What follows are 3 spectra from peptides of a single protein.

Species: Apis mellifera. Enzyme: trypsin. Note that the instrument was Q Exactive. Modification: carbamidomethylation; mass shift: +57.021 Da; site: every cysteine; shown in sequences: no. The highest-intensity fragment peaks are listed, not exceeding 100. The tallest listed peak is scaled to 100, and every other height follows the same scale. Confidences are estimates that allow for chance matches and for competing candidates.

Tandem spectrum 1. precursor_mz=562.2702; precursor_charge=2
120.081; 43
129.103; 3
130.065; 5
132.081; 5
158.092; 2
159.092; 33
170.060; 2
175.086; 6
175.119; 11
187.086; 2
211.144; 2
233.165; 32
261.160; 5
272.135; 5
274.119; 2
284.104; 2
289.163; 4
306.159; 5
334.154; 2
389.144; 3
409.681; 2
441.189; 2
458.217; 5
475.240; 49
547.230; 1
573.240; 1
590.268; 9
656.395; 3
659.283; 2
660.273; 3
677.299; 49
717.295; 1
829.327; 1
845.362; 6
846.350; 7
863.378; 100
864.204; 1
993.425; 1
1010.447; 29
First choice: IFWSDWNR
Confidence: 99%
Fragment ions: y6 = 863.378 | y3 = 475.240 | y5 = 677.299 | F immonium = 120.081 | W immonium = 159.092 | a2 = 233.165 | y7 = 1010.447 | y1 = 175.119 | y4 = 590.268 | y6-NH3 = 846.350 | y6-H2O = 845.362 | y2-NH3 = 272.135 | y3-NH3 = 458.217 | b2 = 261.160 | internal FW-CO = 306.159 | y2 = 289.163 | internal WSD = 389.144 | y5-NH3 = 660.273 | internal FW = 334.154 | y5-H2O = 659.283 | internal WS = 274.119 | y1-NH3 = 158.092 | y4-NH3 = 573.240 | y7-NH3 = 993.425

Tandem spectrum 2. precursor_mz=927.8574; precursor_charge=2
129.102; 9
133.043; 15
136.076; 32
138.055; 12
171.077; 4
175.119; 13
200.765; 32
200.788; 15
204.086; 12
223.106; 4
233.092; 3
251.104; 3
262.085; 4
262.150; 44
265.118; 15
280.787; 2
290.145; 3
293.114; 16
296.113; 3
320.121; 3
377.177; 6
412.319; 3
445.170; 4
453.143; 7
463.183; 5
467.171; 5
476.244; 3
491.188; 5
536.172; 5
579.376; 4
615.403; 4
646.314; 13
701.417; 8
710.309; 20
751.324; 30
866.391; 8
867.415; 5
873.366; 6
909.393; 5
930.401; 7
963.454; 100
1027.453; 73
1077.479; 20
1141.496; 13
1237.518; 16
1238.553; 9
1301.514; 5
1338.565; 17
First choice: YECTCNPGYSM[+15.9949]VDSR
Confidence: 99%
Fragment ions: y9-CH4SO = 963.454 | y9 = 1027.453 | y2 = 262.150 | Y immonium = 136.076 | y6 = 710.309 | y12-CH4SO = 1338.565 | b2 = 293.114 | y11-CH4SO = 1237.518 | a2 = 265.118 | C(cam) immonium = 133.043 | y6-CH4SO = 646.314 | y10 = 1141.496 | y1 = 175.119 | b3 = 453.143 | y8 = 930.401 | y3 = 377.177 | y7 = 873.366 | y11 = 1301.514 | b4-H2O = 536.172 | internal CT = 262.085 | internal YS-CO = 223.106 | y4 = 476.244 | internal YS = 251.104 | internal YS-H2O = 233.092

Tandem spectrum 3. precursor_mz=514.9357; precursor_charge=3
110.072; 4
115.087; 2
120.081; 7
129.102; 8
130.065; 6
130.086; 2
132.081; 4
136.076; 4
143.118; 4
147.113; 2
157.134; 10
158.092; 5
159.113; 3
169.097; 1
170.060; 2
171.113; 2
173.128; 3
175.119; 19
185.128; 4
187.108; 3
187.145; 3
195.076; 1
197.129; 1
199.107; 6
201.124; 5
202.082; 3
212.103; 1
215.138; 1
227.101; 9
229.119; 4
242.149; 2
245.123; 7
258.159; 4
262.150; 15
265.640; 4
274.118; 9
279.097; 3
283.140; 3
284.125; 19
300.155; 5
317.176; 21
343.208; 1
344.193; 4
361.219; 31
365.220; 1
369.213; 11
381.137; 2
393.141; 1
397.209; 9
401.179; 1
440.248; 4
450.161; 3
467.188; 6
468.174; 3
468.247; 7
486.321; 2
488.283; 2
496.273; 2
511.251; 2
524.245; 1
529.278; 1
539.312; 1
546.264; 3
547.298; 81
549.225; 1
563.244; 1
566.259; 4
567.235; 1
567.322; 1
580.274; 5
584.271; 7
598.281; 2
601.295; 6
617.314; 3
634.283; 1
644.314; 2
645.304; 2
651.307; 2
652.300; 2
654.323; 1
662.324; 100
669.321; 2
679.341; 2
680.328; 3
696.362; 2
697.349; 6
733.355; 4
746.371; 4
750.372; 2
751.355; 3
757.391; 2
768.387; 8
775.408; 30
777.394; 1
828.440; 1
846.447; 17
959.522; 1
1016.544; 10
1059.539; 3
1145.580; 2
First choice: VSNPEGLAIDWVSR
Confidence: 99%
Fragment ions: y5 = 662.324 | y4 = 547.298 | y3 = 361.219 | y6 = 775.408 | b3-NH3 = 284.125 | y1 = 175.119 | y7 = 846.447 | y2 = 262.150 | y9 = 1016.544 | internal LA-CO = 157.134 | internal PEGL = 397.209 | internal PE = 227.101 | b8 = 768.387 | b6 = 584.271 | internal PEGLA = 468.247 | y2-NH3 = 245.123 | b7 = 697.349 | internal PE-CO = 199.107 | internal ID-CO = 201.124 | y1-NH3 = 158.092 | internal EGL = 300.155 | internal GL-CO = 143.118 | y4-NH3++ = 265.640 | internal ID = 229.119 | internal LA = 185.128 | b6-H2O = 566.259 | y3-NH3 = 344.193 | b7-NH3 = 680.328 | b2 = 187.108 | b8-NH3 = 751.355 | internal SN = 202.082 | a2 = 159.113 | b3-H2O = 283.140 | y10 = 1145.580 | y5-H2O = 644.314 | b7-H2O = 679.341 | y5-NH3 = 645.304 | internal GL = 171.113 | b8-H2O = 750.372 | internal GLA = 242.149 | y6-H2O = 757.391 | y8 = 959.522 | y7-H2O = 828.440 | internal DWV = 401.179 | y3-H2O = 343.208 | b2-H2O = 169.097 | b6-NH3 = 567.235 | internal NP = 212.103

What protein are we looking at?
LOW QUALITY PROTEIN: nidogen-2 (LOC408797, A0A7M7L2C4).

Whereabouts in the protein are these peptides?
YECTCNPGYSMVDSR (1000-1014), VSNPEGLAIDWVSR (1224-1237), IFWSDWNR (1280-1287).

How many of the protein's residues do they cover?
37 of its 1454 residues (3%).